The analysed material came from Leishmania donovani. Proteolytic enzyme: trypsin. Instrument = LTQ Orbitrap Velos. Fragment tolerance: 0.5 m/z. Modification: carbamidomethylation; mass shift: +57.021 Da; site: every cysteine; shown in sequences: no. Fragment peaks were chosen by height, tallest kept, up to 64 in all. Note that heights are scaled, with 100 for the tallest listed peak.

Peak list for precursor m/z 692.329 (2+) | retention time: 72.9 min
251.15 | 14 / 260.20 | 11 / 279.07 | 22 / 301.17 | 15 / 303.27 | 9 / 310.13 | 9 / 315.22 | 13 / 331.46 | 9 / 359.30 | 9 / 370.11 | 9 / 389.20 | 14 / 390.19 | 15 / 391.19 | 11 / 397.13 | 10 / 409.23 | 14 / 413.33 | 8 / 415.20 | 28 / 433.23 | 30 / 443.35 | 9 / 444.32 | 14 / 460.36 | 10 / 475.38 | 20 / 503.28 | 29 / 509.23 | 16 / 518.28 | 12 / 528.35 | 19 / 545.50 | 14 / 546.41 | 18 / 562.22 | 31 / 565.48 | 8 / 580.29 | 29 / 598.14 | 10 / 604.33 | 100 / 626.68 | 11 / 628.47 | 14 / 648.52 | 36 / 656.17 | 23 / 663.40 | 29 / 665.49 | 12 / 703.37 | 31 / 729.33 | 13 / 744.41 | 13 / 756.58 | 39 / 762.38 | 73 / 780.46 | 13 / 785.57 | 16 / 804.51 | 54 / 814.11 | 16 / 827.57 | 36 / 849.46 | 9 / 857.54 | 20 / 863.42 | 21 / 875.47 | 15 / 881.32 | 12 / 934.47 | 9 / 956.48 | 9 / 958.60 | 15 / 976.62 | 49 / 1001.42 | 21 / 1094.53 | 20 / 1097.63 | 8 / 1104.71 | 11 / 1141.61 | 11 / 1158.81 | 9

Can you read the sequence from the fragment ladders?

For the precursor at m/z 692.329 in charge state 2+, the neutral mass is 1382.643 Da.

y series (read from the C-terminus; start 19.018, water plus a proton):
y? 389.20: +370.18 = a gap of unknown composition
y? 503.28: +114.08 = N
y? 604.33: +101.05 = T
y? 703.37: +99.04 = V
y? 804.51: +101.14 = T
y? 875.47: +70.96 = A
y? 976.62: +101.15 = T
Step from the final y ion to the whole peptide (MH+): 407.03 = a gap of unknown composition

b ladder from the N-terminus, baseline proton = 1.007:
b2 279.07: +278.06 = possibly D + Y, or F + M, or M + M(+15.99)
b4 509.23: +230.16 = possibly D + D, or E + T, or M + V
b5 580.29: +71.06 = A
b7 780.46: +200.17 = possibly A + E, or L/I + S, or T + V
b8 881.32: +100.86 = T
b10 1094.53: +213.21 = possibly G + R, or N + V
From the end of the b ladder to the whole peptide (MH+, less water): 271.11 = possibly D + R

Across the two ladders, b 279.07 to the complement of y 976.62: 128.97 = E
Across the two ladders, b 1094.53 to the complement of y 389.20: 99.07 = V

Result: [278.06]ETATVTNV[271.11], incomplete where a mass is shown.

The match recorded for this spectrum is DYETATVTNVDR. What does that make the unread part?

278.06: DY, 278.090 by calculation
271.11: DR, 271.128 by calculation
Peptide mass: 1382.631 Da (calculated).

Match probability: 99%
Fragment ions:
m/z 389.20: y3
m/z 503.28: y4
m/z 604.33: y5
m/z 703.37: y6
m/z 804.51: y7
m/z 875.47: y8
m/z 976.62: y9
m/z 279.07: b2
m/z 509.23: b4
m/z 580.29: b5
m/z 780.46: b7
m/z 881.32: b8
m/z 1094.53: b10
m/z 390.19: b3-H2O
m/z 562.22: b5-H2O
m/z 762.38: b7-H2O
m/z 863.42: b8-H2O
m/z 251.15: a2